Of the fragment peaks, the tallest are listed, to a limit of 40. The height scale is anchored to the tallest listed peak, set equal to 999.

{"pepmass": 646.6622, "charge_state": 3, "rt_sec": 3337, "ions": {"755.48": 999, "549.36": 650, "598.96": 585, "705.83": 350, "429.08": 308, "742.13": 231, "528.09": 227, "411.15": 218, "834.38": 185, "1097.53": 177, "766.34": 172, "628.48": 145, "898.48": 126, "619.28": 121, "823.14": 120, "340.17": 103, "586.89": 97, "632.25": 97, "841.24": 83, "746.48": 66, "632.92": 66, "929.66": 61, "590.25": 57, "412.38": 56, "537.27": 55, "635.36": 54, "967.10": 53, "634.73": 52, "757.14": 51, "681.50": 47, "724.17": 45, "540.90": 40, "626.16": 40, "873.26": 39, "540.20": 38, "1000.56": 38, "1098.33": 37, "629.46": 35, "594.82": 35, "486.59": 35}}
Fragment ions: 340.17 -> b3-H2O, 411.15 -> b4-H2O, 429.08 -> b4, 528.09 -> b5, 540.20 -> y9-H2O 2+, 549.36 -> y9 2+, 586.89 -> b11 2+, 598.96 -> y10 2+, 619.28 -> y5, 705.83 -> y12 2+, 742.13 -> b7, 746.48 -> y13-H2O 2+, 755.48 -> y13 2+, 766.34 -> y6, 834.38 -> y15 2+, 841.24 -> b8, 898.48 -> y16 2+, 1000.56 -> y8, 1097.53 -> y9
Peptide: (+43.01)-VQSAVITVPAYFNDSQR
P(correct): 0.85
Could also be: another sequence or form, probability 0.15
PTMs: carbamylation on the N-terminus | Molecular formula: C85H132N24O28 | Theoretical neutral mass: 1936.9643 Da | Share of listed intensity explained: 80% | Bond coverage: 9 of 16 | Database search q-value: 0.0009

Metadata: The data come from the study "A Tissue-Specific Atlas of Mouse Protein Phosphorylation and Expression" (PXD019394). Origin (species): Mus musculus. Part of a tissue atlas of mouse protein expression and phosphorylation across nine tissues. These runs hold brain protein expression profiled by GeLC-MS, with 12 gel slices, and testis phosphoproteome profiled by SCX fractionation and IMAC enrichment, with 12 fractions each injected twice. Recorded for this sample: run type: fraction series; material: testis; extract: phosphopeptides, SCX-IMAC enrichment; fraction: 2. Protein digestion was performed with trypsin. The instrument in this experiment was LTQ Orbitrap; ions were fragmented by CID. Fragment tolerance: 0.5 m/z.